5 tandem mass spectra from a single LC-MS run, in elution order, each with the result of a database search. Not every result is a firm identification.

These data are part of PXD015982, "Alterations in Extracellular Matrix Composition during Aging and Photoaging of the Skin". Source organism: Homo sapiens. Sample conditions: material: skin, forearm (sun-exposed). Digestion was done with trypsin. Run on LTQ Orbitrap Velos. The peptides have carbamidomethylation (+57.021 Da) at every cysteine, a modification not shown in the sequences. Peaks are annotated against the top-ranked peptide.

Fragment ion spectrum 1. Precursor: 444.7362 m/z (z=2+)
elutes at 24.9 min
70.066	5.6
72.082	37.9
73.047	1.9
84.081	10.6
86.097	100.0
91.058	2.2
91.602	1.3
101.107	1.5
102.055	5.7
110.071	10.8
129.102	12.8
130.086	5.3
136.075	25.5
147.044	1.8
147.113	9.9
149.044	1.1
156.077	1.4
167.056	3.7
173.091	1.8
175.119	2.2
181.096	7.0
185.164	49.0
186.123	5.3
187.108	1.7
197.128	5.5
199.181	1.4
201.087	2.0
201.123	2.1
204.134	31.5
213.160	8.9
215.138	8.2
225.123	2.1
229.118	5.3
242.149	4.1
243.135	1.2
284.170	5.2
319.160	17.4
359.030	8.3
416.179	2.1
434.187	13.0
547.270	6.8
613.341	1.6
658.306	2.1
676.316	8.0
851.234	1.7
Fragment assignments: -
Proposed peptide: not identified

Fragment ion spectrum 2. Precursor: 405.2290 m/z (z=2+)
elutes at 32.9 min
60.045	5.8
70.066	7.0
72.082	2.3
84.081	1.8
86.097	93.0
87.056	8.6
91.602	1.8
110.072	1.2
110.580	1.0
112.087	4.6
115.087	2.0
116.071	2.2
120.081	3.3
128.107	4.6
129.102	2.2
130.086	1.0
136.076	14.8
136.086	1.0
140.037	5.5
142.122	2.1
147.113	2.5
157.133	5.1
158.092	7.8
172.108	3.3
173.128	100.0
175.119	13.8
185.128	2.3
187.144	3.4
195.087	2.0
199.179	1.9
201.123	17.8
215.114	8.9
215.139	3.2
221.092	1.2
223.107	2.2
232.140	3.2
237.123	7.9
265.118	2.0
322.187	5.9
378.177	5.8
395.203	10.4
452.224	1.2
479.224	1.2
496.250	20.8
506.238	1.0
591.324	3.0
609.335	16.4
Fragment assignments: y(1) +R (175.119); y(2) +G (232.140); y(3) +Y (395.203); y(4) +T (496.250); y(5) +L (609.335); b(2) +SL (201.123); y(1)-NH3 (158.092); y(2)-NH3 (215.114); y(3)-NH3 (378.177); y(4)-NH3 (479.224); y(5)-H2O (591.324); a(1) (60.045); a(2) (173.128); int(LT-CO) (187.144); int(LT) (215.139); int(YG) (221.092); int(TY-CO) (237.123); int(TY) (265.118); imm. L/I (86.097); imm. R-NH3 (112.087); imm. Y (136.076)
Proposed peptide: SLLTYGR, probability 85%
Modified residues: none
Chemical formula: C36H60N10O11
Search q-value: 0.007
Species: Homo sapiens
Residues whose order the peaks leave open: S1-L2

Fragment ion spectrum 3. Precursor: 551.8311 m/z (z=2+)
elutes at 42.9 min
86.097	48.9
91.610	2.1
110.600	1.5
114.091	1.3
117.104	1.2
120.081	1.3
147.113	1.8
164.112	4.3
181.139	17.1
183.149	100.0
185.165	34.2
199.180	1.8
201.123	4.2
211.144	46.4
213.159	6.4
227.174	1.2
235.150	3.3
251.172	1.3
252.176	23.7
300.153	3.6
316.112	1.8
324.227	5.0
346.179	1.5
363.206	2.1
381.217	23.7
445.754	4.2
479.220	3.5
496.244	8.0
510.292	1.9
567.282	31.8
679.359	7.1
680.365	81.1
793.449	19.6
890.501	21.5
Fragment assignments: -
Proposed peptide: no reliable match

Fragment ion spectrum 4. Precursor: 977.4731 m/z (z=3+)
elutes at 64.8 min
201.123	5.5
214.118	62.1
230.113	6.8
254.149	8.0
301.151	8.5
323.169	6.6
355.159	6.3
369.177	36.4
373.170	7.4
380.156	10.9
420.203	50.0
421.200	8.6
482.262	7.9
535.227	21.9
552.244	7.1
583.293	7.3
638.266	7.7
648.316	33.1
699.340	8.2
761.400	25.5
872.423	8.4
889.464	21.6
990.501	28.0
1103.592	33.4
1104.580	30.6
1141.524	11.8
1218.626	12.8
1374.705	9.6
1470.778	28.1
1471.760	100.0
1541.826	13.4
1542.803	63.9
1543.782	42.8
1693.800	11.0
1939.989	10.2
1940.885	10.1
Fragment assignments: -
Proposed peptide: unknown

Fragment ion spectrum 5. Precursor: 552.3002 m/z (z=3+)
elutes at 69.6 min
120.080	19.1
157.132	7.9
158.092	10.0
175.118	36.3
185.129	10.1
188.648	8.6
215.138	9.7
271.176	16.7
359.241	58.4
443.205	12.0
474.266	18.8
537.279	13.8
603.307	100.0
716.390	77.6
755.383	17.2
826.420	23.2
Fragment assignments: y(1) +R (175.118); y(3) +AL (359.241); y(4) +D (474.266); y(5) +E (603.307); y(6) +L (716.390); b(5) (537.279); b(7) +FA (755.383); b(8) +A (826.420); y(1)-NH3 (158.092); y(2)-NH3 (271.176); int(AL-CO) (157.132); int(AL) (185.129); int(HSAF) (443.205); imm. F (120.080)
Proposed peptide: QLHSAFAALLEDALR, probability 99%
Modified residues: none
Chemical formula: C74H119N21O22
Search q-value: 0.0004
Species: Homo sapiens
Residues whose order the peaks leave open: Q1-A5, F6-A7, A13-L14